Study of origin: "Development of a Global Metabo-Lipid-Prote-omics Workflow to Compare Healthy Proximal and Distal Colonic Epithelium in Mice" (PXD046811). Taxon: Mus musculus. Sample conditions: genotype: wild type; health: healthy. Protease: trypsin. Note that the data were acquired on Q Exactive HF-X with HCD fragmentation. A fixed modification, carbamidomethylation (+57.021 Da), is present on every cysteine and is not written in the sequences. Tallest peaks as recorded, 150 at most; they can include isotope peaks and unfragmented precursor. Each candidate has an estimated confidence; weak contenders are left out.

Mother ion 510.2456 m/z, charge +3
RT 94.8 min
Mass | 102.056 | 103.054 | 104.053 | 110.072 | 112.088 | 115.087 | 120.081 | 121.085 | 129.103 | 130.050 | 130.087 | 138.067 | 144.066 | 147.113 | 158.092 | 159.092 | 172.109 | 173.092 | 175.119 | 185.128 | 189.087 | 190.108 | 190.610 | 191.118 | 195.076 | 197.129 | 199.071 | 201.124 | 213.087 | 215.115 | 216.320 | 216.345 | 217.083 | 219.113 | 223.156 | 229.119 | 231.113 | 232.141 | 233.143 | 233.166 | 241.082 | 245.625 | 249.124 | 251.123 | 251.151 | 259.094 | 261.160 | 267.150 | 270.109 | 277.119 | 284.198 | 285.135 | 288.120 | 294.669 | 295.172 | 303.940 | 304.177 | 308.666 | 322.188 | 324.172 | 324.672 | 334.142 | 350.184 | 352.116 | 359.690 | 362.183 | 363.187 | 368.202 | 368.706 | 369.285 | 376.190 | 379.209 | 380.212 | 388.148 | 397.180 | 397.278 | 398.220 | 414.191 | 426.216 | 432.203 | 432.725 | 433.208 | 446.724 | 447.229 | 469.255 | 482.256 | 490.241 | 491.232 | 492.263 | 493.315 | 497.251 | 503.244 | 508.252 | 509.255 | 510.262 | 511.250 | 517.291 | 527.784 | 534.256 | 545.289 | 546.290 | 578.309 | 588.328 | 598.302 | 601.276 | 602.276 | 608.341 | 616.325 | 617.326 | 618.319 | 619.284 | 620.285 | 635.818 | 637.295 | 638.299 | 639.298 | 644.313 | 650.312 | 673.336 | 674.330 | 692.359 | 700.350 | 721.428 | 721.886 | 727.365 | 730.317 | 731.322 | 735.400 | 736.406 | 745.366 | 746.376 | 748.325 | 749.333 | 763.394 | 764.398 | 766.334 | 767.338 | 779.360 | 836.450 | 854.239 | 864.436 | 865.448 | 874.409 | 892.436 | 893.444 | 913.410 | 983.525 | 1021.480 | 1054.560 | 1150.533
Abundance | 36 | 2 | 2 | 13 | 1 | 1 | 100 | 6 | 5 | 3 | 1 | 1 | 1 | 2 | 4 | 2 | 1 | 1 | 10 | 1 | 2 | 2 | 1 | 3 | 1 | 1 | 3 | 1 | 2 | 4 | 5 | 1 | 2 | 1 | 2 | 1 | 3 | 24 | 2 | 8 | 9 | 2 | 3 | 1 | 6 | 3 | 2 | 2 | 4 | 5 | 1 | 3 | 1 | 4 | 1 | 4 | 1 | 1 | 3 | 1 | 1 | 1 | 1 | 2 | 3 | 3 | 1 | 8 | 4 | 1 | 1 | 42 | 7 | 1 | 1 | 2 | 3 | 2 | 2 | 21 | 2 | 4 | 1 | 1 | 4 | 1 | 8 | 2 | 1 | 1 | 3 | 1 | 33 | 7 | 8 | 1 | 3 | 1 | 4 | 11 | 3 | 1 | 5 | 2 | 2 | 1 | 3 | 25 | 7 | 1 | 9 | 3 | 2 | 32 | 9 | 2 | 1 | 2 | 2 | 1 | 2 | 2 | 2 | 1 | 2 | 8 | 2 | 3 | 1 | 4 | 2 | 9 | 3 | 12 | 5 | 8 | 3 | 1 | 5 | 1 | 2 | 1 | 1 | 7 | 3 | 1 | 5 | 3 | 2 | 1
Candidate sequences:
1) FFHLAFEEEFGR | 99%
Explained intensity: 75%
Bond coverage: 9 of 11
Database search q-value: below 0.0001
Protein: Eukaryotic translation initiation factor 3 subunit I (Eif3i, Q9QZD9)
Location: 269-280
Measured neutral mass: 1527.715 Da
Marked peaks: 102.056 = imm. E | 110.072 = imm. H | 112.088 = imm. R-NH3 | 120.081 = imm. F | 121.085 = imm. F iso1 | 158.092 = y1-NH3 | 175.119 = y1 | 185.128 = internal LA | 190.108 = y3 2+ | 190.610 = y3 2+ iso1 | 191.118 = internal AF-CO | 215.115 = y2-NH3 | 219.113 = internal AF | 223.156 = internal HL-CO | 232.141 = y2 | 233.143 = y2 iso1 | 241.082 = internal EE-H2O | 245.625 = y4-H2O 2+ | 249.124 = internal FE-CO | 251.151 = internal HL | 259.094 = internal EE | 267.150 = a2 | 277.119 = internal FE | 285.135 = internal FH | 308.666 = b5 2+ | 322.188 = internal HLA | 334.142 = internal EFG | 362.183 = y3-NH3 | 363.187 = y3-NH3 iso1 | 379.209 = y3 | 380.212 = y3 iso1 | 398.220 = internal FHL | 414.191 = b3-H2O | 432.203 = b3 | 433.208 = b3 iso1 | 446.724 = b7 2+ | 447.229 = b7 2+ iso1 | 469.255 = internal FHLA | 490.241 = y4-H2O | 508.252 = y4 | 509.255 = y4 iso1 | 517.291 = a4 | 545.289 = b4 | 546.290 = b4 iso1 | 588.328 = a5 | 616.325 = b5 | 617.326 = b5 iso1 | 619.284 = y5-H2O | 620.285 = y5-H2O iso1 | 637.295 = y5 | 638.299 = y5 iso1 | 639.298 = y5 iso2 | 735.400 = a6 | 736.406 = a6 iso1 | 748.325 = y6-H2O | 749.333 = y6-H2O iso1 | 763.394 = b6 | 764.398 = b6 iso1 | 766.334 = y6 | 767.338 = y6 iso1 | 864.436 = a7 | 892.436 = b7 | 893.444 = b7 iso1 | 913.410 = y7 | 1021.480 = b8
Probably mixed in: FLDTAFDLDAFKK, 3+, precursor 510.93. Ions: 147.113 = y1 | 261.160 = b2 | 376.190 = b3 | 493.315 = y4 | 608.341 = y5 | 721.428 = y6 | 836.450 = y7 | 983.525 = y8 | 1054.560 = y9